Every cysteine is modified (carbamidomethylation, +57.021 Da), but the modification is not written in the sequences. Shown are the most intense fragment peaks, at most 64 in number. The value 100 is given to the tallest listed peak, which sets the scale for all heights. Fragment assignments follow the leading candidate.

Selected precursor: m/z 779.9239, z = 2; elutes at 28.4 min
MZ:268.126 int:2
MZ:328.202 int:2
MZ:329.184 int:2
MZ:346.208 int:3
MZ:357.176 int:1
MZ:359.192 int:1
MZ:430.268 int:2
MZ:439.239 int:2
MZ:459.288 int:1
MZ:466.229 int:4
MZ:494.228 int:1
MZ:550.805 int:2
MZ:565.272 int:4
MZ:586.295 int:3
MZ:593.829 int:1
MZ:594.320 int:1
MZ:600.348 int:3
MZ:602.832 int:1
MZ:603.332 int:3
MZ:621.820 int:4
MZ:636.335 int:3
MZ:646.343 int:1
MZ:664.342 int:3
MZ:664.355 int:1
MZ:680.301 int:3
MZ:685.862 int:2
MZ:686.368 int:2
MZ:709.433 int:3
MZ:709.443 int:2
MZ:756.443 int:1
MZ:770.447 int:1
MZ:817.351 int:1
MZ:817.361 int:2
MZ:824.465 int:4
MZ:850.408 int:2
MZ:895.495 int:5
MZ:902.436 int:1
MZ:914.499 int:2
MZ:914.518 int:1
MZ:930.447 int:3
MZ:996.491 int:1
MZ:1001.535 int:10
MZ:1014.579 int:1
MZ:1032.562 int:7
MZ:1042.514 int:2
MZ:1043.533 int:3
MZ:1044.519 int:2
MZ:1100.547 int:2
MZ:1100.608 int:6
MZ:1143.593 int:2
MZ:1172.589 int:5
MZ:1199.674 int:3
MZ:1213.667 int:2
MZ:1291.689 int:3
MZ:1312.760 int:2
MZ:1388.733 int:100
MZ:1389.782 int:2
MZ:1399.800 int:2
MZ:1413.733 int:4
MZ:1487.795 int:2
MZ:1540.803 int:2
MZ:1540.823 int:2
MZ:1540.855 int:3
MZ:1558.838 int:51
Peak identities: y3 at 346.208, y4 at 459.288, y6 at 709.433, y7 at 824.465, y8 at 895.495, y9 at 1032.562, y11(2+) at 602.832, y12 at 1291.689, y12(2+) at 646.343, y13 at 1388.733, y14 at 1487.795, b7 at 664.342, b9 at 850.408, b10(2+) at 494.228, b11 at 1100.547, y3-17 at 329.184, y8-18(2+) at 439.239, y11-18(2+) at 593.829, y11-17(2+) at 594.320, y13-18(2+) at 685.862, y13-17(2+) at 686.368, b8-18(2+) at 359.192, parent at 1558.838, internal PSTA at 357.176, internal PSTAHA at 565.272
Likeliest peptide: AVPSTAHADHLIQAK [99%]
Modified residues: none
Elemental formula: C68H111N21O21
Monoisotopic mass: 1557.8263 Da
Error: +4.4 ppm
Matched intensity: 67%
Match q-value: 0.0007
Observed mass: 1557.833 Da
Stretches of unproven order: T5-A6, Q13-K15

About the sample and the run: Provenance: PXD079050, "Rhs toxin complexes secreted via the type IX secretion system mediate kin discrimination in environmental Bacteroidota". The specimen is from Chryseobacterium nematophagum. The study asks how Rhs toxin complexes (RtnA, RtnB, RtnC) of Chryseobacterium nematophagum are secreted and whether secretion depends on the type IX secretion system. Culture supernatant proteins (secretomes) from wild type and a T9SS mutant were compared by label-free proteomics, three replicates each. The sample: material: culture supernatant (secreted proteins); time: overnight culture; extract: TCA precipitation. The digestion used trypsin. For these measurements the instrument was timsTOF HT.